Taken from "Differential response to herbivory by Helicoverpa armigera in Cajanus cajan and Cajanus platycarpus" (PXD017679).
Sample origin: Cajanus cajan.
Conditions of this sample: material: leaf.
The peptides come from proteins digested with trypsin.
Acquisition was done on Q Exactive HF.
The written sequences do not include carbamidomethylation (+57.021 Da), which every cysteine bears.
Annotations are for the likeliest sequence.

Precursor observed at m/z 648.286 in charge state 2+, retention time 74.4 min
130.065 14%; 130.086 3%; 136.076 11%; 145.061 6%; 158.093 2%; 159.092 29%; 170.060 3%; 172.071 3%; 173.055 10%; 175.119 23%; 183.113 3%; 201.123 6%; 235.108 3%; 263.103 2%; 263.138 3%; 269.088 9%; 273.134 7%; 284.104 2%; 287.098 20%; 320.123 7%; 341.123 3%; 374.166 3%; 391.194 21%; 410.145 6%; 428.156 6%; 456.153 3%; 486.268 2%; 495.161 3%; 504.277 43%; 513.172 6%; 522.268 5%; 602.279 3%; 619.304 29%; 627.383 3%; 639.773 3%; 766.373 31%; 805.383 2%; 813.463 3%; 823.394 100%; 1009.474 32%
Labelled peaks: y1 +R = 175.12 | y3 +SE = 391.19 | y4 +I = 504.28 | y5 +D = 619.30 | y6 +F = 766.37 | y7 +G = 823.39 | y8 +W = 1009.47 | b2 +DG = 173.06 | b3 +N = 287.10 | y1-NH3 = 158.09 | y3-NH3 = 374.17 | y4-H2O = 486.27 | y5-NH3 = 602.28 | y7-H2O = 805.38 | b3-H2O = 269.09 | b4-NH3 = 456.15 | b5-NH3 = 513.17 | a2 = 145.06 | parent-NH3 2+ = 639.77 | int. GN = 172.07 | int. IS-H2O = 183.11 | int. IS = 201.12 | int. FD-CO = 235.11 | int. FD = 263.10 | int. GFD = 320.12 | immonium W = 159.09
Best match: DGNWGFDISER
Certainty: high, 99%
Modified residues: none
Explained intensity: 85%
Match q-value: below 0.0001
Source protein: Phosphoglycerate mutase family protein (KK1_038913, A0A151RBK7)
Species: Cajanus cajan
Measured neutral mass: 1294.557 Da
Order taken from the database: D1-G2, S9-E10